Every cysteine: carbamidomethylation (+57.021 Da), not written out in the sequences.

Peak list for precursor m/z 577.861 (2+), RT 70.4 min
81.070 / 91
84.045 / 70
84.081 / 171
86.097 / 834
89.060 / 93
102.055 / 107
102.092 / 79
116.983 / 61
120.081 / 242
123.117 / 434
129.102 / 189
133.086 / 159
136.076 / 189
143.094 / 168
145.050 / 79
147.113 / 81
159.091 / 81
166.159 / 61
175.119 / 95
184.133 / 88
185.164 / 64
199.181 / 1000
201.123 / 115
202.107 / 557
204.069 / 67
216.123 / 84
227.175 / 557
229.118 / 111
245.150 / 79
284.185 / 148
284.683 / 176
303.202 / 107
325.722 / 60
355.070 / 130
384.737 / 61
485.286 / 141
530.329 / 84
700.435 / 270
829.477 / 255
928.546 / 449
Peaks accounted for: y1 147.113, y3 303.202, y5 530.329, y7 700.435, y8 829.477, y9 928.546, b2 227.175, y1-H2O 129.102, a2 199.181, int. VE-CO 201.123, int. VE 229.118, E-H2O immonium 84.045, K-NH3 immonium 84.081, L/I immonium 86.097, E immonium 102.055
Leading candidate: LIVEGINIGVK 99%
Mods: none | Chemical formula: C53H95N13O15 | Theoretical neutral mass: 1153.7071 Da | Matched intensity: 56% | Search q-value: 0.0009 | From protein: Large ribosomal subunit protein uL24c (rpl24, D1J741) | Organism: Ectocarpus siliculosus | Observed mass: 1153.707 Da | Residues whose order the peaks leave open: G5-I6, N7-I8, G9-V10

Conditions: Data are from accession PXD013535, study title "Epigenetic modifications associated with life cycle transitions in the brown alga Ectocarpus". The sample analysed here came from Ectocarpus siliculosus. Sample details: strain: Ec32; material: histones from isolated nuclei; extract: acid-extracted histones, SDS-PAGE gel band, protease digest. The digest was prepared with trypsin. Acquired on Q Exactive HF-X with HCD.